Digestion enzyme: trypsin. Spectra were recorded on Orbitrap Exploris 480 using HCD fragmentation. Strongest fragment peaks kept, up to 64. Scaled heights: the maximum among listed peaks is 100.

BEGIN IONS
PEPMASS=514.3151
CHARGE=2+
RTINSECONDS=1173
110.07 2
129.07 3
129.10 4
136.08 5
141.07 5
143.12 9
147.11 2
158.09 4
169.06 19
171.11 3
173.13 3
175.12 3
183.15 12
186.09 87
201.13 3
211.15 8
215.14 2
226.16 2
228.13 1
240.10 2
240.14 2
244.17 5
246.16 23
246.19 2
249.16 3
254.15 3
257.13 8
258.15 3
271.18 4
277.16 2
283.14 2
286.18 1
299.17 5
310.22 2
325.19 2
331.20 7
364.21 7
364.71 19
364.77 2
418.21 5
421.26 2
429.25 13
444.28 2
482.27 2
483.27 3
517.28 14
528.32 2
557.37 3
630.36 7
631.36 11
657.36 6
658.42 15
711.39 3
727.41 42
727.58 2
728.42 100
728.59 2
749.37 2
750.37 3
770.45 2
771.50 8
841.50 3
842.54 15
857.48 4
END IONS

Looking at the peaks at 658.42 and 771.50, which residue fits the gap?
The observed gap, 113.08, agrees with the residue mass of leucine or isoleucine (L/I), 113.08.

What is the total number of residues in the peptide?
It contains 10 residues.

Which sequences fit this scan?
GQAITLISPK (0.99)

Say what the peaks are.
129.10 = y1-H2O, 147.11 = y1, 158.09 = a2, 169.06 = b2-NH3, 186.09 = b2, 226.16 = y2-H2O, 240.10 = b3-NH3, 244.17 = y2, 257.13 = b3, 286.18 = int AIT, 331.20 = y3, 444.28 = y4, 557.37 = y5, 658.42 = y6, 771.50 = y7, 842.54 = y8
Probably co-isolated: ANIPIVGDAR [z=2] - 175.12 = y1, 246.16 = y2, 299.17 = b3, 418.21 = y4, 517.28 = y5, 630.36 = y6, 727.41 = y7